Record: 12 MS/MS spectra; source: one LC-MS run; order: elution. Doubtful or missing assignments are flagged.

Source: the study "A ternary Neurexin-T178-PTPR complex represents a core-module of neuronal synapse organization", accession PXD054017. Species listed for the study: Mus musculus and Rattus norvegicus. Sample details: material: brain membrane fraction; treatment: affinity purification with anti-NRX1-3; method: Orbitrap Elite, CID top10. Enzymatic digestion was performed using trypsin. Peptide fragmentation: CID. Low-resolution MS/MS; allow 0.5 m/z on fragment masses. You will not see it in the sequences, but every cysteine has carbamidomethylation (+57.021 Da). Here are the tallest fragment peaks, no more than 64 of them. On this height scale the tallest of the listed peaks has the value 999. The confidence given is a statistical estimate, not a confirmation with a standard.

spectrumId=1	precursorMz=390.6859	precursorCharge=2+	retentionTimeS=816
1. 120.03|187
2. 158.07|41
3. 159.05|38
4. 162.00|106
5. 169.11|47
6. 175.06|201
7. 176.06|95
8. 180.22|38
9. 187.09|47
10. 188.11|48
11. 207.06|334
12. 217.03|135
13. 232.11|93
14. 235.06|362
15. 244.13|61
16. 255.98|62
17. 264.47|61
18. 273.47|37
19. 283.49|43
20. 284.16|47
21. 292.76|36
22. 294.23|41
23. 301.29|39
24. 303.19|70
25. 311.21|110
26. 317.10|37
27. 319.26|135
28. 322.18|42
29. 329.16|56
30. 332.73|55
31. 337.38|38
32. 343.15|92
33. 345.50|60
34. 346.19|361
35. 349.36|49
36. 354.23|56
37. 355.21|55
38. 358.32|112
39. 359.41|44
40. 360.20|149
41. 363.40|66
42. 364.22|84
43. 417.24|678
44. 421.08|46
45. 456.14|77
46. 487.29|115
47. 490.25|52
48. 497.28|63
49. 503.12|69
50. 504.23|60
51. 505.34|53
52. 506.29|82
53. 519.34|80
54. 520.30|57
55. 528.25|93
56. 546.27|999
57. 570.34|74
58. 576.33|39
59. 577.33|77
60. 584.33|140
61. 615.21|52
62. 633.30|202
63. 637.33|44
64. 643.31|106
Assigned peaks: 175.06 = y1, 232.11 = y2, 303.19 = y3, 360.20 = y4, 417.24 = y5, 546.27 = y6, 633.30 = y7, 235.06 = b2, 364.22 = b3, 421.08 = b4, 158.07 = y1-NH3, 343.15 = y4-NH3, 528.25 = y6-H2O, 217.03 = b2-H2O, 346.19 = b3-H2O, 207.06 = a2
Best candidate: FSEGGAGR (prob. 99%)
Calculated monoisotopic mass: 779.3562 Da
Share of listed intensity explained: 55%
Backbone bonds with an ion: 7 of 7
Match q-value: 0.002
Cleavage: one end was not made by the enzyme

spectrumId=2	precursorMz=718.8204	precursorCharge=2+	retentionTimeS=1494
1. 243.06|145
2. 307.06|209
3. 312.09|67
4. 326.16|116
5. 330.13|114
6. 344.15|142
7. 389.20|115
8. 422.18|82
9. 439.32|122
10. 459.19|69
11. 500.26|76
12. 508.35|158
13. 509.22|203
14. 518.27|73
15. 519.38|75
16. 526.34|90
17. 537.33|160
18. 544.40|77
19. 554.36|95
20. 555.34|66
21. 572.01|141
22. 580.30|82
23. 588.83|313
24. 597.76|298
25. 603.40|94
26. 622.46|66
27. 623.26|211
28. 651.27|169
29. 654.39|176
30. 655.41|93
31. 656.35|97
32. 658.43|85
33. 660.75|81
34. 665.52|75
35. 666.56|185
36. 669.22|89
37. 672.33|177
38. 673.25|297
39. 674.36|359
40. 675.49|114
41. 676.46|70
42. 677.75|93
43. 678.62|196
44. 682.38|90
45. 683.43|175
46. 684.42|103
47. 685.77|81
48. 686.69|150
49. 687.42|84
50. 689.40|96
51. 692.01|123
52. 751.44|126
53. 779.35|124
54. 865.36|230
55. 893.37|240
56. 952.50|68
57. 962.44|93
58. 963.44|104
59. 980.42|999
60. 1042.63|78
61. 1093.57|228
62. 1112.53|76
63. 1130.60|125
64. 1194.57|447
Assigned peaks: 307.06 = y2, 422.18 = y3, 509.22 = y4, 623.26 = y5, 751.44 = y6, 865.36 = y7, 980.42 = y8, 1093.57 = y9, 1194.57 = y10, 597.76 = y10 2+, 243.06 = b2, 344.15 = b3, 1130.60 = b10, 962.44 = y8-H2O, 963.44 = y8-NH3, 588.83 = y10-H2O 2+, 326.16 = b3-H2O, 439.32 = b4-H2O, 554.36 = b5-H2O, 1112.53 = b10-H2O, 544.40 = a5
Best candidate: LETLS[Formyl]NQNSDCK (prob. 65%); alternatively LETLSNQNS[Formyl]DCK (prob. 20%)
The fragments leave the site open.

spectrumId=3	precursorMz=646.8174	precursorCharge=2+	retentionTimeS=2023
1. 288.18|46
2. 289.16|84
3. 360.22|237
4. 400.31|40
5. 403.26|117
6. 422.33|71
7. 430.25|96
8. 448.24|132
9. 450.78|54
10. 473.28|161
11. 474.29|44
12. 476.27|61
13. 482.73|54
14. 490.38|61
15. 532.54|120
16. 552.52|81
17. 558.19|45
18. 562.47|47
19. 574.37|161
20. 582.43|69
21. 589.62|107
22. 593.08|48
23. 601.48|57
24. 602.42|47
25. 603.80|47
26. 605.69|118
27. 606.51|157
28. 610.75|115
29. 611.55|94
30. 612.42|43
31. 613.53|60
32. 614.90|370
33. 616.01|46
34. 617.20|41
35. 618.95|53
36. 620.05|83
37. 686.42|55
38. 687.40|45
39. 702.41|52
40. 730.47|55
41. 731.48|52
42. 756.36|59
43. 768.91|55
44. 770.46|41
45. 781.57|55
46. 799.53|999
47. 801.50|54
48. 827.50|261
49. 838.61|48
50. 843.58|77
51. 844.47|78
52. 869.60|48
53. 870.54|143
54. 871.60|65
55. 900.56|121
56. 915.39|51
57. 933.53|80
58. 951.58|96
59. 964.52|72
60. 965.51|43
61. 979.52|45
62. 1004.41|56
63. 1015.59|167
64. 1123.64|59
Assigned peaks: 289.16 = y2, 360.22 = y3, 473.28 = y4, 574.37 = y5, 799.53 = y7, 400.31 = y7 2+, 900.56 = y8, 450.78 = y8 2+, 1015.59 = y9, 933.53 = b9, 781.57 = y7-H2O, 476.27 = b5-H2O, 915.39 = b9-H2O, 474.29 = y4 M+1
Best candidate: GGYS[Formyl]TPQTLANR (prob. 85%)
Calculated monoisotopic mass: 1291.6157 Da
Share of listed intensity explained: 37%
Backbone bonds with an ion: 7 of 11
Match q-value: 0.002

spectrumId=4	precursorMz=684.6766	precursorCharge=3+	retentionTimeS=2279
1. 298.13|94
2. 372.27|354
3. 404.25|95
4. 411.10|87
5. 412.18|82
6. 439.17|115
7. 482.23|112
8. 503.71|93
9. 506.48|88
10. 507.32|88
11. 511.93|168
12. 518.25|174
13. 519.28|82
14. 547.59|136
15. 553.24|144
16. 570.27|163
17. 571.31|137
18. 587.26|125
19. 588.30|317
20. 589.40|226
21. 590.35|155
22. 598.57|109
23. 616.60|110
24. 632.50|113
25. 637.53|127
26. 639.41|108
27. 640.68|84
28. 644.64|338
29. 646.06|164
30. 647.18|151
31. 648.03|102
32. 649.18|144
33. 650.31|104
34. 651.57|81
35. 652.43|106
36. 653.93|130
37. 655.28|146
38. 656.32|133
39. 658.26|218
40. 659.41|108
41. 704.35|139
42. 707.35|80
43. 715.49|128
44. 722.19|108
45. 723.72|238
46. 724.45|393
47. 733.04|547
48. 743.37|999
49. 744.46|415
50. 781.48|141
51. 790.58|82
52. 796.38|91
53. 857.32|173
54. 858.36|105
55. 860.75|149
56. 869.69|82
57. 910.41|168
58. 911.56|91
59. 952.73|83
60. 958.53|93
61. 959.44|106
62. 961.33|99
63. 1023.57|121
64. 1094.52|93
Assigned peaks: 404.25 = y4, 518.25 = y5, 743.37 = y7, 372.27 = y7 2+, 857.32 = y8, 958.53 = y9, 733.04 = y15 2+, 588.30 = b6, 910.41 = b10, 1023.57 = b11, 1094.52 = b12, 655.28 = b14 2+, 570.27 = b6-H2O, 598.57 = b13 2+ or y12-H2O 2+, 744.46 = y7 M+1, 858.36 = y8 M+1, 911.56 = b10 M+1
Best candidate: IGN[Deamidated]STNPGPALATNPQNAASR (prob. 75%); alternatively IGNSTN[Deamidated]PGPALATNPQNAASR (prob. 15%)
The fragments leave the site open.

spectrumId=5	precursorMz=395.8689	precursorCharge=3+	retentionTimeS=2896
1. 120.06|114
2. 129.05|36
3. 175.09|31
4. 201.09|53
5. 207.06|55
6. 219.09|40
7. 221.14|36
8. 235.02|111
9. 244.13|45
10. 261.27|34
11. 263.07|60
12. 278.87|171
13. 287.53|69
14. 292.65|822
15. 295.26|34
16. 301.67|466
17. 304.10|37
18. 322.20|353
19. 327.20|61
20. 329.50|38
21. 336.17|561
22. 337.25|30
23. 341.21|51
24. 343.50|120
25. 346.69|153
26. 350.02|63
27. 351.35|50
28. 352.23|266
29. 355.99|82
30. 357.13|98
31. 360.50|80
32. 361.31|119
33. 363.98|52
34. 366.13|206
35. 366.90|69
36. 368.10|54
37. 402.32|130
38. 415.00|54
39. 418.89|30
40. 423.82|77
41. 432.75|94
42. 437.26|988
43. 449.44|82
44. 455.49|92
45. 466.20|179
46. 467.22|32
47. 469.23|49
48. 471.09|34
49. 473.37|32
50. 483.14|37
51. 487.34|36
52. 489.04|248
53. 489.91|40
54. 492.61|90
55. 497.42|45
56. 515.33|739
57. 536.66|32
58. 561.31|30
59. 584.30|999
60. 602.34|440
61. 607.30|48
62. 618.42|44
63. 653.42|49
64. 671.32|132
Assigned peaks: 175.09 = y1, 322.20 = y2, 437.26 = y3, 584.30 = y4, 671.32 = y5, 336.17 = y5 2+, 402.32 = b4, 515.33 = b5, 602.34 = b6, 301.67 = b6 2+, 432.75 = b8 2+, 292.65 = y4 2+ or b6-H2O 2+, 120.06 = Imm-F
Best candidate: KTGS[Formyl]ISFDFR (prob. 50%); alternatively KT[Formyl]GSISFDFR (prob. 20%); alternatively [Formyl]-KTGSISFDFR (prob. 10%); alternatively K[Formyl]TGSISFDFR (prob. 5%)
The fragments leave the site open.

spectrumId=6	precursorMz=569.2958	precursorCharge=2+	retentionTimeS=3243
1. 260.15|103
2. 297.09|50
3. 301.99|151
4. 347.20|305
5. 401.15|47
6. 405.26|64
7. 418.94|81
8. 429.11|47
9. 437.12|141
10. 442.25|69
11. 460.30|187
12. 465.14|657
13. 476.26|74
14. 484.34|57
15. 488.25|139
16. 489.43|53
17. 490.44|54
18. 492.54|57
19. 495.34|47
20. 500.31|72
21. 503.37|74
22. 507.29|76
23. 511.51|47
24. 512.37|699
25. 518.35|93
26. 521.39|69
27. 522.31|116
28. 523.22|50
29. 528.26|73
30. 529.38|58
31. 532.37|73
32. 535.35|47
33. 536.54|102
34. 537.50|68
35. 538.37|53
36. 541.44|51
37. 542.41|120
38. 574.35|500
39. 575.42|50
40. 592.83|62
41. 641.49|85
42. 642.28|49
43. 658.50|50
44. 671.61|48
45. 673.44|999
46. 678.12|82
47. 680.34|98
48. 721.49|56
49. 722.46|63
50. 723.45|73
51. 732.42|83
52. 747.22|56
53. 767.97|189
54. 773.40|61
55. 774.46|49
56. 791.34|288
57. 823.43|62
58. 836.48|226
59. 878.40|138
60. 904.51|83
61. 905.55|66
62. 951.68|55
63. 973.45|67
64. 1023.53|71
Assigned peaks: 260.15 = y2, 347.20 = y3, 460.30 = y4, 574.35 = y5, 673.44 = y6, 836.48 = y7, 418.94 = y7 2+, 476.26 = y8 2+, 301.99 = b3, 465.14 = b4, 678.12 = b6, 791.34 = b7, 878.40 = b8, 442.25 = y4-H2O, 773.40 = b7-H2O, 973.45 = b9-H2O, 437.12 = a4, 575.42 = y5 M+1
Best candidate: [Formyl]-SADYVNLSLK (prob. 85%); alternatively S[Formyl]ADYVNLSLK (prob. 5%)
The fragments leave the site open.
Calculated monoisotopic mass: 1136.5714 Da
Share of listed intensity explained: 52%
Backbone bonds with an ion: 7 of 9
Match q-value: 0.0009

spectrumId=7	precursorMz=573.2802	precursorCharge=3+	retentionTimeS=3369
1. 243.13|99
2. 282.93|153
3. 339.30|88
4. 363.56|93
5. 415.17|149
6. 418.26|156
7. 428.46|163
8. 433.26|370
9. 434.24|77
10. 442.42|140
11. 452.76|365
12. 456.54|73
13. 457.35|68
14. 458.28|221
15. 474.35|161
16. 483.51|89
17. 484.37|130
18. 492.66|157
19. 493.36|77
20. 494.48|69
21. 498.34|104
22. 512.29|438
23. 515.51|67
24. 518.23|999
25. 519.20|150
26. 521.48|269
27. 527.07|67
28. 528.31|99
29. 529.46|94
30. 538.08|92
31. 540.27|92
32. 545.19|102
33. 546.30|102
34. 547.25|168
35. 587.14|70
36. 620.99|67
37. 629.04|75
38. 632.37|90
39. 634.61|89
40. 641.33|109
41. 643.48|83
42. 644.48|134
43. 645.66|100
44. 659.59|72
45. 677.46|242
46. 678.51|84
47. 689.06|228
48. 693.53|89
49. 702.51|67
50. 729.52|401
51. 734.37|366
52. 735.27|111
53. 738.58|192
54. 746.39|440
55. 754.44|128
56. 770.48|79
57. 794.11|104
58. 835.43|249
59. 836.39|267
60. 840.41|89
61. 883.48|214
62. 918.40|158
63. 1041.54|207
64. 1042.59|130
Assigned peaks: 433.26 = y3, 677.46 = y5, 339.30 = y5 2+, 734.37 = y6, 835.43 = y7, 418.26 = y7 2+, 738.58 = y12 2+, 243.13 = b2, 641.33 = b5, 754.44 = b6, 883.48 = b7, 442.42 = b7 2+, 1041.54 = b9, 521.48 = b9 2+, 643.48 = b11 2+, 547.25 = y4-NH3, 729.52 = y12-H2O 2+, 512.29 = b9-H2O 2+, 492.66 = b8 2+ or y12 3+, 434.24 = y3 M+1, 678.51 = y5 M+1, 735.27 = y6 M+1, 1042.59 = b9 M+1
Best candidate: LEFHNIETGIMT[Formyl]ER (prob. 85%)
Calculated monoisotopic mass: 1716.8141 Da
Share of listed intensity explained: 43%
Backbone bonds with an ion: 7 of 13
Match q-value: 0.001

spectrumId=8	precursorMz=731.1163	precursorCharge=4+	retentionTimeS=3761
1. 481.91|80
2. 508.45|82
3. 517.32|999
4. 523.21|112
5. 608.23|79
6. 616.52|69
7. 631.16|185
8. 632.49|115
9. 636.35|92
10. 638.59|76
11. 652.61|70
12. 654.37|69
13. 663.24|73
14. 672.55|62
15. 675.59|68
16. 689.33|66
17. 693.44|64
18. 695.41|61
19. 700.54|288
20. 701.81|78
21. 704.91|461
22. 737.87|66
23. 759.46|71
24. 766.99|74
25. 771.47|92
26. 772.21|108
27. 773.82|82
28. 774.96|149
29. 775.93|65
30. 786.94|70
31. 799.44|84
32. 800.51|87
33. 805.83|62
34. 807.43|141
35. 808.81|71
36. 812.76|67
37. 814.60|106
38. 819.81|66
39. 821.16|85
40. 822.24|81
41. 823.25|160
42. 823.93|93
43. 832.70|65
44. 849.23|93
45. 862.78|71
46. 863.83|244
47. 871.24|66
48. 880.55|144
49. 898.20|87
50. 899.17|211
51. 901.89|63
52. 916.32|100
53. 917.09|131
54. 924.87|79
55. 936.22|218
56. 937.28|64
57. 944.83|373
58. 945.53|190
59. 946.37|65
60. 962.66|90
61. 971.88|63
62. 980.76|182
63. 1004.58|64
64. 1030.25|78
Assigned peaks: 523.21 = y4, 636.35 = y5, 517.32 = y9 2+, 823.25 = y14 2+, 916.32 = y15 2+, 980.76 = y16 2+, 1030.25 = y17 2+, 962.66 = b9, 880.55 = b15 2+, 944.83 = b16 2+, 936.22 = b16-H2O 2+ or y8
Best candidate: M[Oxidation]LSSTTILVQWKEPEEPN[Deamidated]GQIQGYR (prob. 85%); alternatively M[Oxidation]LSSTTILVQWKEPEEPNGQ[Deamidated]IQGYR (prob. 10%)
The fragments leave the site open.
Calculated monoisotopic mass: 2920.4277 Da
Share of listed intensity explained: 32%
Backbone bonds with an ion: 8 of 24

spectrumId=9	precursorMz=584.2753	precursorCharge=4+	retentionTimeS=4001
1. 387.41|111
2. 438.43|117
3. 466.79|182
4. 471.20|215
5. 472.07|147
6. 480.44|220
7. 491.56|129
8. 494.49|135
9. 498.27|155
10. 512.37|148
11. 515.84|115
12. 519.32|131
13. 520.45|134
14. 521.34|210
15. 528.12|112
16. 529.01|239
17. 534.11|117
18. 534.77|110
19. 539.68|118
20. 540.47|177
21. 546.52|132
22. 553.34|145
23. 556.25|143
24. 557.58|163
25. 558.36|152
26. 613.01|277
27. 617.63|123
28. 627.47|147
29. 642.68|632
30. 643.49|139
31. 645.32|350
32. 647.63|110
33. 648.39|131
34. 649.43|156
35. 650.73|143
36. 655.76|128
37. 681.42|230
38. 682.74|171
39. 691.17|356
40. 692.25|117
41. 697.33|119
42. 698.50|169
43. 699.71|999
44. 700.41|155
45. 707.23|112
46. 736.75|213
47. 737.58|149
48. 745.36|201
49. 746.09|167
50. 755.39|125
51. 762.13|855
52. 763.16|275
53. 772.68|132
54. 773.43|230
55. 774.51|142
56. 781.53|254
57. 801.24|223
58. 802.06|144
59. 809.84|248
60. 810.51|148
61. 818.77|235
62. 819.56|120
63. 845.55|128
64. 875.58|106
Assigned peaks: 512.37 = y4, 698.50 = y5, 642.68 = y10 2+, 699.71 = y11 2+, 781.53 = y12 2+, 845.55 = y14 2+, 498.27 = b5, 645.32 = b6, 773.43 = b8, 697.33 = b13 2+, 774.51 = b8 M+1
Best candidate: GPETLFAGYNLN[Deamidated]DNEWHTVR (prob. 55%); alternatively GPETLFAGYN[Deamidated]LNDNEWHTVR (prob. 40%)
The fragments leave the site open.

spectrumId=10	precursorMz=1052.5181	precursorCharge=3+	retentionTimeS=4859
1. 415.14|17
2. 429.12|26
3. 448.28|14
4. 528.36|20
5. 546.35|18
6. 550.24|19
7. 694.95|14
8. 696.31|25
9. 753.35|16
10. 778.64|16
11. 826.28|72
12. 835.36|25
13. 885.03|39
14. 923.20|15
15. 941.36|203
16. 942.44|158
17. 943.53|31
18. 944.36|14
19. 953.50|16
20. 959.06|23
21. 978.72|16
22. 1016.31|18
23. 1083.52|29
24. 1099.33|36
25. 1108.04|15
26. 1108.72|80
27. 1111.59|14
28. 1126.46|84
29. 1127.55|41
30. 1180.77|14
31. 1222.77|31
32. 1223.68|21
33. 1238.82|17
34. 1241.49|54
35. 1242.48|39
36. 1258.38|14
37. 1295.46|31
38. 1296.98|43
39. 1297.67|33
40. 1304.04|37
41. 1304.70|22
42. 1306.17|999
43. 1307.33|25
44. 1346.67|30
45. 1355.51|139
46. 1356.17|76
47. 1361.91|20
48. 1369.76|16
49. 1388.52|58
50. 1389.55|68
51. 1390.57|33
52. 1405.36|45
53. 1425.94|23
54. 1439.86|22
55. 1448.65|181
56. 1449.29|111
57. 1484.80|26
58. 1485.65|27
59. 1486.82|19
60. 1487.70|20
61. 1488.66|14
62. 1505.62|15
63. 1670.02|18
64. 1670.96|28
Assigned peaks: 941.36 = y7, 1126.46 = y9, 1241.49 = y10, 1388.52 = y11, 1355.51 = y24 2+, 1448.65 = y26 2+, 429.12 = b4-H2O, 528.36 = b5-H2O, 1127.55 = y9 M+1, 1242.48 = y10 M+1
Best candidate: FISVVPSNFIGHLSGLVFN[Deamidated]GQPYMDQCK (prob. 80%)

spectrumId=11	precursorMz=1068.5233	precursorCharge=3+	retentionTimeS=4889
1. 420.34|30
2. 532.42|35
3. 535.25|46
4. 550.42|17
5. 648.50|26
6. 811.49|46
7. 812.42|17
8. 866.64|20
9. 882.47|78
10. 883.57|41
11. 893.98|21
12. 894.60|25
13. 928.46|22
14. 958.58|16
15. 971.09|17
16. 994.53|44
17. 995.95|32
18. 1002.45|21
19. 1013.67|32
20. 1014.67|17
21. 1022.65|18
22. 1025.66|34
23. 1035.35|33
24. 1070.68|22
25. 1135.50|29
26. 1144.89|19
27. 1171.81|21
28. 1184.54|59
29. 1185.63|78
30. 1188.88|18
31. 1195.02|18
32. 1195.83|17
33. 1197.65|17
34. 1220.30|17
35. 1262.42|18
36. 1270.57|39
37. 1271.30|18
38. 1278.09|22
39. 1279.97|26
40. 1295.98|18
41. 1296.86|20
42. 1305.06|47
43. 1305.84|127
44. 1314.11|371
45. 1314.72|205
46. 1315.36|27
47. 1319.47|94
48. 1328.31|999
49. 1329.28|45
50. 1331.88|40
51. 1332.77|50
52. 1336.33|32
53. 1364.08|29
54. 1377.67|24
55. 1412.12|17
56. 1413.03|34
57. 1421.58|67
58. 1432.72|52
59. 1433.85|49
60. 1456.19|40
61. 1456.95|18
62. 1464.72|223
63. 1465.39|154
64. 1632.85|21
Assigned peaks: -
Best candidate: none found

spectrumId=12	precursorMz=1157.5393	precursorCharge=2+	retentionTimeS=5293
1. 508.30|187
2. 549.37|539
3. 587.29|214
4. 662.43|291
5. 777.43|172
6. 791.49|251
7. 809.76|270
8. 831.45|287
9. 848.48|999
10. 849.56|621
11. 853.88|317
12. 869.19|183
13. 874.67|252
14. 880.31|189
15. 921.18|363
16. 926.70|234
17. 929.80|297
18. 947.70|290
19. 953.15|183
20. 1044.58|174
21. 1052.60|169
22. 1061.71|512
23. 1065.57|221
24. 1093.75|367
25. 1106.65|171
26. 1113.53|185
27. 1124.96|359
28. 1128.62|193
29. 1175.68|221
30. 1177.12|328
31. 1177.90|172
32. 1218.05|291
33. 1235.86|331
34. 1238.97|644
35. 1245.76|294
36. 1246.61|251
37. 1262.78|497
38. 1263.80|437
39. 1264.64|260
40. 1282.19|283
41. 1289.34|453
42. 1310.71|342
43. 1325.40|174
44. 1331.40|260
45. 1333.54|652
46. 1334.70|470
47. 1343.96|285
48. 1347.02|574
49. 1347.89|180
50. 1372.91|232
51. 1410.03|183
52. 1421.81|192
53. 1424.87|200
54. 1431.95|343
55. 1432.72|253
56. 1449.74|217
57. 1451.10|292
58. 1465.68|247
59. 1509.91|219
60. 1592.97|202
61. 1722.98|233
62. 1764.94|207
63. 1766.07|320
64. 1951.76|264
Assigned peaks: 549.37 = y5, 662.43 = y6, 791.49 = y7, 848.48 = y8, 947.70 = y9, 1061.71 = y10, 1175.68 = y11, 1262.78 = y12, 1333.54 = y13, 1592.97 = y15, 1465.68 = b13, 1764.94 = b16, 831.45 = y8-NH3, 1044.58 = y10-NH3, 849.56 = y8 M+1, 1263.80 = y12 M+1, 1334.70 = y13 M+1
Best candidate: DEAIYECVASNNVGEISVSTR at M+1 (prob. 99%)
Calculated monoisotopic mass: 2312.0591 Da
Share of listed intensity explained: 35%
Backbone bonds with an ion: 10 of 20
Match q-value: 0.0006